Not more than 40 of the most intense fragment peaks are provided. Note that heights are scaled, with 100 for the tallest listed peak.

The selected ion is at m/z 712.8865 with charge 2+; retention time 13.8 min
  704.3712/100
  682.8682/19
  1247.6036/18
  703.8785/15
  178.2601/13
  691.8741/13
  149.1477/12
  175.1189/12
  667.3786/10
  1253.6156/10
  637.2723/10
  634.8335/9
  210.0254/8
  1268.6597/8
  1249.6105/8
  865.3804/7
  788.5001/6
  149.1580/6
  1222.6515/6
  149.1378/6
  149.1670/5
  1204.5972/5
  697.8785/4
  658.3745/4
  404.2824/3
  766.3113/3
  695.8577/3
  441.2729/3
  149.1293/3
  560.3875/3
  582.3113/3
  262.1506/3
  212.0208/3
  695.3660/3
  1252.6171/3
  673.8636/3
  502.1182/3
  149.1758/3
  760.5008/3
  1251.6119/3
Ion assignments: 175.1189 = y1 +R | 262.1506 = y2 +S | 637.2723 = y6 | 766.3113 = y7 +E | 865.3804 = y8 +V | 404.2824 = b1 +(+304.21)-V | 560.3875 = b2 +R | 788.5001 = b4 +VE | 582.3113 = b8++ | 760.5008 = a4 | 703.8785 = precursor-H2O++ | 704.3712 = precursor-NH3++
Match: (+304.21)-VRVEASGC(+57.02)SR, probability 99%
Modified residues: a TMTpro tag on the N-terminus and carbamidomethylation on C8; Calculated monoisotopic mass: 1423.7526 Da; Precursor mass error: +4.1 ppm; Intensity explained: 47%; From protein: Obscurin (Obscn, A2AAJ9); Precursor neutral mass: 1423.758 Da; Order taken from the database: A5-C8

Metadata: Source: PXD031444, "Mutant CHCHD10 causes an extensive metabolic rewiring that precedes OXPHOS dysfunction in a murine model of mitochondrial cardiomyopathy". Sample origin: Mus musculus. Conditions of this sample: material: heart. The digestion used trypsin. Instrument: Orbitrap Fusion Lumos, HCD.